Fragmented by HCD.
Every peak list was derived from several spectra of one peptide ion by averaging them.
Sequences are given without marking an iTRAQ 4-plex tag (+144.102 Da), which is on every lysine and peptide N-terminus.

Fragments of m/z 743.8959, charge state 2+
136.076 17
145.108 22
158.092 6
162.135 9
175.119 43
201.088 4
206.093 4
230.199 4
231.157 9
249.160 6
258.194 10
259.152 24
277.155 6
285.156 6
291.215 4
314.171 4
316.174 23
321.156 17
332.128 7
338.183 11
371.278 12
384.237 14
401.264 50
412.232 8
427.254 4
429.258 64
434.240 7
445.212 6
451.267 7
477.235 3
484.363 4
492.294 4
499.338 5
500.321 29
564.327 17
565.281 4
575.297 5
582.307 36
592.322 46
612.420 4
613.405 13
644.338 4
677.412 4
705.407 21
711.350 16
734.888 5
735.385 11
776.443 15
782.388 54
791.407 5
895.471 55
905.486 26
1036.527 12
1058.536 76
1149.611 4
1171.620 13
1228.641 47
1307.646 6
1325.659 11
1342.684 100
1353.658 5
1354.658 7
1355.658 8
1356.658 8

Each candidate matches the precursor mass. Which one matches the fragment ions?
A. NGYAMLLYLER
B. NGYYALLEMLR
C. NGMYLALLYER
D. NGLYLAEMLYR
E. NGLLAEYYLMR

Option: D; peptide: NGLYLAEMLYR. Matching the b and y ions to the spectrum gives 5 for A, 5 for B, 5 for C, 19 for D and 9 for E.

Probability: 99%
Marked peaks:
y1 175.119
y2 338.183
y3 451.267
y4 582.307
y5 711.350
y6 782.388
y7 895.471
y8 1058.536
y9 1171.620
y10 1228.641
b1 259.152
b2 316.174
b3 429.258
b4 592.322
b5 705.407
b6 776.443
b7 905.486
b8 1036.527
b9 1149.611
y1-NH3 158.092
y2-NH3 321.156
y3-NH3 434.240
y4-NH3 565.281
b3-NH3 412.232
b4-NH3 575.297
a1 231.157
a3 401.264
a4 564.327
a5 677.412
precursor-H2O²⁺ 734.888
precursor-NH3²⁺ 735.385
internal-AE 201.088
internal-LY-CO 249.160
internal-LY 277.155
internal-LAE 314.171
internal-AEM 332.128
internal-LAEM 445.212
internal-YLAE 477.235
imm(Y) 136.076
intact tag 145.108